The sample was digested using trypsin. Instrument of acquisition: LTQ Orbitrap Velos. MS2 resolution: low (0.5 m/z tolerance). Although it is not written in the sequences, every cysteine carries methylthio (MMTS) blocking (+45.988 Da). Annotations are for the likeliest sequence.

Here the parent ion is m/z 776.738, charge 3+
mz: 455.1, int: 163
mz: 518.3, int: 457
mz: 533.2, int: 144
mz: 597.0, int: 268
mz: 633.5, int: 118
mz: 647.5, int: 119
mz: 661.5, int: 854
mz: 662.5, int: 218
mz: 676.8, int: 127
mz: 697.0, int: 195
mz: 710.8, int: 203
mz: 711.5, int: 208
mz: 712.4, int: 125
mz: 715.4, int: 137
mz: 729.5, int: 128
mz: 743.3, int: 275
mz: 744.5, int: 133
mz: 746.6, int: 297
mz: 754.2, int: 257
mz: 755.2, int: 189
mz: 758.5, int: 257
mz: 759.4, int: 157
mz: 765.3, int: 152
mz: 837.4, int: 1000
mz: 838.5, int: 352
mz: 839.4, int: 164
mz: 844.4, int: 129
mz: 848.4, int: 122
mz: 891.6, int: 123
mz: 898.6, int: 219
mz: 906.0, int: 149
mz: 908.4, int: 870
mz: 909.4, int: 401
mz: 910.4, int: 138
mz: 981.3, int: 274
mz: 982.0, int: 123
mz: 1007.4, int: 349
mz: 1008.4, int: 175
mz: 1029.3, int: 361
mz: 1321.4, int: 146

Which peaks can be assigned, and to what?
* 518.3 = y5
* 837.4 = y8
* 908.4 = y9
* 1007.4 = y10
* 898.6 = y17++
* 533.2 = b4
* 743.3 = b6
* 844.4 = b7
* 1029.3 = b9
* 597.0 = b10++
* 661.5 = b11++
* 710.8 = b12++
* 746.6 = b13++
* 848.4 = b15++
* 906.0 = b16++
* 715.4 = a6
* 744.5 = b6 isotope
* 838.5 = y8 isotope
* 909.4 = y9 isotope
* 1008.4 = y10 isotope

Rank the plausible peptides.
VYNRPITGQYEVAGFDSGVKK (prob. 0.99)

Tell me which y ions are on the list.
y5, y8, y9, y10 and y17.